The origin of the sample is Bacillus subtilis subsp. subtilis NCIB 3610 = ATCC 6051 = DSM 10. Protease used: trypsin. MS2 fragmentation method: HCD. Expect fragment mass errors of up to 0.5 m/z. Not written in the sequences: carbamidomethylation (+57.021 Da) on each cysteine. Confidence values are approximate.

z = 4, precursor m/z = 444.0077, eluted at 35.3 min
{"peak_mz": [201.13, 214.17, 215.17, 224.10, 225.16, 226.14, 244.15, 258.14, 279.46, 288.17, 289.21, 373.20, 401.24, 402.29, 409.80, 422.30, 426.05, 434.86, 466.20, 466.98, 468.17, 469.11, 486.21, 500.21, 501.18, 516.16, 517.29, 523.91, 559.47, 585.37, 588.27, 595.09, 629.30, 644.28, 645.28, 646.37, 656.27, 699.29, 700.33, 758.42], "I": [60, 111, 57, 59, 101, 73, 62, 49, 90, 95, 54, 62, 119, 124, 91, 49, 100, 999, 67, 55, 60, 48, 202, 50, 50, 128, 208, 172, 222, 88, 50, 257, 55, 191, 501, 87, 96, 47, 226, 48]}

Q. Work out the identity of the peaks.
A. y_4 = 402.29, y_7(2+) +YRP = 409.80, y_8(2+) +I = 466.20, y_9(2+) +D = 523.91, y_10(2+) +A = 559.47, y_11(2+) +A = 595.09, y_12(2+) +V = 644.28, b_3 +KPM(+15.99) = 373.20, b_4 +L = 486.21, b_5 +V = 585.37, b_6 +A = 656.27

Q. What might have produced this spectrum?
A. KPM(+15.99)LVAADIYRPAAIK, 99%

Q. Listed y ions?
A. y4, y7, y8, y9, y10, y11 and y12.

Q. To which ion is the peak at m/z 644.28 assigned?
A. m/z 644.28 is assigned as y_12(2+), that is, the last 12 residues (VAADIYRPAAIK), charge 2+.

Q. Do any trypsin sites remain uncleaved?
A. No missed cleavages.